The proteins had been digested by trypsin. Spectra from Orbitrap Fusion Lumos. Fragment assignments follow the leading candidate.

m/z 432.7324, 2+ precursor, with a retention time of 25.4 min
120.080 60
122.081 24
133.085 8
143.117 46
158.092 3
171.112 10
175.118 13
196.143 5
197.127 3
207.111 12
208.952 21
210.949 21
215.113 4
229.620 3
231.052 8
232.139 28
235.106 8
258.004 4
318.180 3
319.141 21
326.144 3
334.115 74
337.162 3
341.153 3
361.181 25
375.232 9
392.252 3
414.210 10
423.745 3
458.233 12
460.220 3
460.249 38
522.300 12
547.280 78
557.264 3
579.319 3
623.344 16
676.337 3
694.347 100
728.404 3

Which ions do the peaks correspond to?
120.080 is imm F; 143.117 is a2; 158.092 is y1-NH3; 171.112 is b2; 175.118 is y1; 207.111 is int. FS-CO; 215.113 is y2-NH3; 232.139 is y2; 235.106 is int. FS; 318.180 is b3; 361.181 is y3; 460.249 is y4; 547.280 is y5; 676.337 is y6-H2O; 694.347 is y6

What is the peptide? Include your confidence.
GIFSVEGR
Probability: 99%